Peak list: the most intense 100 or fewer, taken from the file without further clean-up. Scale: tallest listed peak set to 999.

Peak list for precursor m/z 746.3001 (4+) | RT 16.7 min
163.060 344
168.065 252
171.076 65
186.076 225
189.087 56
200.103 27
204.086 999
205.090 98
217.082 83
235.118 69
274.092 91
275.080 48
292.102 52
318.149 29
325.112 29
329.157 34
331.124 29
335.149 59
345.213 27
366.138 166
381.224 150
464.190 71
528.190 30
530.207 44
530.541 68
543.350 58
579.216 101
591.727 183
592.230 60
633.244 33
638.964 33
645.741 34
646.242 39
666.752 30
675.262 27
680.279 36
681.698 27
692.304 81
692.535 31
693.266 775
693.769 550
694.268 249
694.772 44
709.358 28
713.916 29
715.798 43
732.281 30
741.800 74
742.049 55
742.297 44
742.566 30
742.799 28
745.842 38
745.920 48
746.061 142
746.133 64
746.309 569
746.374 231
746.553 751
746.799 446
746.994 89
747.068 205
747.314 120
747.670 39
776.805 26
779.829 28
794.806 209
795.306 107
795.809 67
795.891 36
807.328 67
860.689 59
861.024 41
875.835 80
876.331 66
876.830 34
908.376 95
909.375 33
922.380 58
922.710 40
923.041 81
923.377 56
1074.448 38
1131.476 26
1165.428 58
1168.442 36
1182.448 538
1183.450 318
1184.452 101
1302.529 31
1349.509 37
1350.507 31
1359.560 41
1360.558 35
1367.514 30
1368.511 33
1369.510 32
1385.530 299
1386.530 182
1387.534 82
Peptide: TDNAGDQ(deam)HGGGGGGGGGAGAAGGGGGGENYDDPHK
Confidence: toss-up
Other possibilities: TDN(deam)AGDQHGGGGGGGGGAGAAGGGGGGENYDDPHK, long shot
The doubt is over which residue is modified.
Neutral mass: 2981.171 Da
Identified fragments (best match): 381.224 -> y3, 1074.448 -> y9, 1131.476 -> y10, 1302.529 -> y13, 1359.560 -> y14, 680.279 -> y14++, 715.798 -> y15++, 779.829 -> y17++, 217.082 -> b2, 331.124 -> b3, 1182.448 -> b14, 591.727 -> b14++, 776.805 -> b20++, 1165.428 -> b14-NH3, 732.281 -> b19-H2O++, 189.087 -> a2, 741.800 -> parent-H2O++++, 742.049 -> parent-NH3++++, 200.103 -> internal-AGA, 592.230 -> b14++ isotope, 742.297 -> parent-NH3++++ isotope, 1183.450 -> b14 isotope, 1184.452 -> b14 2nd isotope, 1360.558 -> y14 isotope

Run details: Proteins were subjected to digestion with trypsin. Frag. method: HCD.